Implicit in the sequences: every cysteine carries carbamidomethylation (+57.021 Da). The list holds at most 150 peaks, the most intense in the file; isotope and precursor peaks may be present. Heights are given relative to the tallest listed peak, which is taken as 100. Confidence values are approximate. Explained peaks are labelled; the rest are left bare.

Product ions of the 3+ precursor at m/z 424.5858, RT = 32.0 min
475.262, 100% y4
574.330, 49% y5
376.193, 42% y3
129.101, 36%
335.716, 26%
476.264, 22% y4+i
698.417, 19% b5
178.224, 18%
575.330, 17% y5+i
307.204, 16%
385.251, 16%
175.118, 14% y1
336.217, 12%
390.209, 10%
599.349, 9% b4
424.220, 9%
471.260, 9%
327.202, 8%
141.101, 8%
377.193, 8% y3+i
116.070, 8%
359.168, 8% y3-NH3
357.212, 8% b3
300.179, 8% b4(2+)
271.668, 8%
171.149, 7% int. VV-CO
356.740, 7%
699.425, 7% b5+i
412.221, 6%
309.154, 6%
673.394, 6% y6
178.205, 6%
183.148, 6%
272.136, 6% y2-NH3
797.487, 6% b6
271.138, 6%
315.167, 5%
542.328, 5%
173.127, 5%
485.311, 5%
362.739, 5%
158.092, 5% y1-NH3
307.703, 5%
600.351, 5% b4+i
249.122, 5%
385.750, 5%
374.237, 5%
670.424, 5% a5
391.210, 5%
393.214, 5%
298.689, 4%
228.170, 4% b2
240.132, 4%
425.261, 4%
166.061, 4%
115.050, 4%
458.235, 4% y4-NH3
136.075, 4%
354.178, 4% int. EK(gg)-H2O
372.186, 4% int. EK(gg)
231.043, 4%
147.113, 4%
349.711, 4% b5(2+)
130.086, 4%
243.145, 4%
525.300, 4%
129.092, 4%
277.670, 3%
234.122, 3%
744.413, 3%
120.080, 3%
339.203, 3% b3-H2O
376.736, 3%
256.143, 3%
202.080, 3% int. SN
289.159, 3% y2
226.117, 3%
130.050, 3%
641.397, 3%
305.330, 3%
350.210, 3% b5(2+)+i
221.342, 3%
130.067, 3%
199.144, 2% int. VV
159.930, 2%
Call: KVEK(gg)VVVSNR (confidence 0.99)
Mods: a diglycine remnant of ubiquitin on K4; Mass error: -0.1 ppm; Share of listed intensity explained: 52%; Backbone bonds with an ion: 8 of 9; Source protein: Heat shock protein HSP 90-alpha (HSP90AA1, P07900); Residues: 582-591; Neutral mass: 1270.736 Da

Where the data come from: The sample derives from Homo sapiens. Conditions of this sample: strain: HEK293T; material: cells; genotype: mysterin wild type overexpression; extract: K-ε-GG ubiquitin remnant peptide enrichment. The digestion used trypsin. Run on Orbitrap Fusion Lumos, fragmented with HCD.